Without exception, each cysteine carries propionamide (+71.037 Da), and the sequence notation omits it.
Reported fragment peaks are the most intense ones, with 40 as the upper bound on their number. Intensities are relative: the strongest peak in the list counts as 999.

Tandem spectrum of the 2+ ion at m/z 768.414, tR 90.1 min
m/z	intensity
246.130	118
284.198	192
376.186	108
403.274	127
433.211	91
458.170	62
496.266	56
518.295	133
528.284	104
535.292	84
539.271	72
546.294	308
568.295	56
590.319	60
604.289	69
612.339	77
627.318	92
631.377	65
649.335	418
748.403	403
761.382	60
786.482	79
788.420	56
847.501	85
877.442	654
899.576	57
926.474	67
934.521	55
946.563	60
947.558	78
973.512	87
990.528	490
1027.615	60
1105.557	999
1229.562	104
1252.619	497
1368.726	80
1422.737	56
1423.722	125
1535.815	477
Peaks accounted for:
535.292: y4
649.335: y5
748.403: y6
877.442: y7
990.528: y8
1105.557: y9
1252.619: y10
1422.737: y12
284.198: b3
546.294: b5
788.420: b7
973.512: y8-NH3
528.284: b5-H2O
518.295: a5
1535.815: precursor
376.186: int LFD
433.211: int GLFD
What it could be:
1) IGLFDLEVNCLTK | 0.99
Formula: C69H114N16O21S
Cleavages seen: 8 of 12
Protein match: Probable phospholipid-transporting ATPase IIA (ATP9A, O75110)
Position in protein: 293-305
Taxon: Homo sapiens
Neutral mass: 1534.813 Da
Residues the ladder does not order: G2-L3, C10-K13

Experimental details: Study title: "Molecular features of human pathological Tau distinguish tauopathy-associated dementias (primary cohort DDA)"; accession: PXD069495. The sample derives from Homo sapiens. Cortex homogenised, sarkosyl-insoluble fraction isolated by ultracentrifugation, FASP trypsin digestion with acrylamide alkylation, C18 desalting; nanoElute C18 90 min gradient on timsTOF Pro in DDA-PASEF mode. Experimental condition: material: cerebral cortex; clinical group: chronic traumatic encephalopathy; extract: sarkosyl-insoluble fraction. The sample was digested using trypsin. The experiment used timsTOF Pro as its mass spectrometer.